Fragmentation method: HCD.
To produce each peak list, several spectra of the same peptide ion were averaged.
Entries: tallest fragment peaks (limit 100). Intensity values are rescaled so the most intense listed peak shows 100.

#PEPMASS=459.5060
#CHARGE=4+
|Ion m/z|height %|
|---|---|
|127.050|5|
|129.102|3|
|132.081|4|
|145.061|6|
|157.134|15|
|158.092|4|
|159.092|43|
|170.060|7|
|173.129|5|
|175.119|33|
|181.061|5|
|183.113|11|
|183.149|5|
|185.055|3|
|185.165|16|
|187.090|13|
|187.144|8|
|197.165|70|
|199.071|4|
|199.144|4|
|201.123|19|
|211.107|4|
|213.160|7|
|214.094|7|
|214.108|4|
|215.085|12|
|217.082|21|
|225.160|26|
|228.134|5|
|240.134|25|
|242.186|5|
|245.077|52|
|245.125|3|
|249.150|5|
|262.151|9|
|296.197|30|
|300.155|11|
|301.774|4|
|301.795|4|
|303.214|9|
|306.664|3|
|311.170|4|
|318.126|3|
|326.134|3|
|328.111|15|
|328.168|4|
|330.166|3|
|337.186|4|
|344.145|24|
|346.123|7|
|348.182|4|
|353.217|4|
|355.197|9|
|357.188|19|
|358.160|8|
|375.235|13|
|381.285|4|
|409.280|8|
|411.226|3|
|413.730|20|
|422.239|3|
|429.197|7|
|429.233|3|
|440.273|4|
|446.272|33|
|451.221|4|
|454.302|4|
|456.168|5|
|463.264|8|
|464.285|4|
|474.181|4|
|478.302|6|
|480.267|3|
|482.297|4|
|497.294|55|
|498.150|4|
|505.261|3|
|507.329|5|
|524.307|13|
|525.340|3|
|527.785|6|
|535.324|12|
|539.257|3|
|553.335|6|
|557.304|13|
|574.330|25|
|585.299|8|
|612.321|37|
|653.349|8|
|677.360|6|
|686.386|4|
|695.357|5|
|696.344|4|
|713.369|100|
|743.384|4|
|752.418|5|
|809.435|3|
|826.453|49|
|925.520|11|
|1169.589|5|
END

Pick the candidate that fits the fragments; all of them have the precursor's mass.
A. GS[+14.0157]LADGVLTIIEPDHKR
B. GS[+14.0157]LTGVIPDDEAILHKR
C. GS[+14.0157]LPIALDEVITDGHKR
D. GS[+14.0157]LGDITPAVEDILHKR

C, that is, GS[+14.0157]LPIALDEVITDGHKR. Count of matched b and y ions: 3 for A, 5 for B, 19 for C and 9 for D.

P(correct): 0.99
Annotation: y1-17 = 158.092, y1 = 175.119, y4^2+ = 249.150, internal ALD = 300.155, y2 = 303.214, y5^2+ = 306.664, internal DEV-18 = 326.134, internal ITD = 330.166, internal DEV = 344.145, y6-18^2+ = 348.182, y6^2+ = 357.188, internal LDE = 358.160, y7^2+ = 413.730, internal ALDE = 429.197, internal VITD = 429.233, y3 = 440.273, a5 = 454.302, y8^2+ = 463.264, b5-18 = 464.285, y4-17 = 480.267, b5 = 482.297, y4 = 497.294, a6 = 525.340, y9^2+ = 527.785, b6-18 = 535.324, b6 = 553.335, y10^2+ = 585.299, y5 = 612.321, y12^2+ = 677.360, y6-18 = 695.357, y6-17 = 696.344, y6 = 713.369, y7 = 826.453, y8 = 925.520, y10 = 1169.589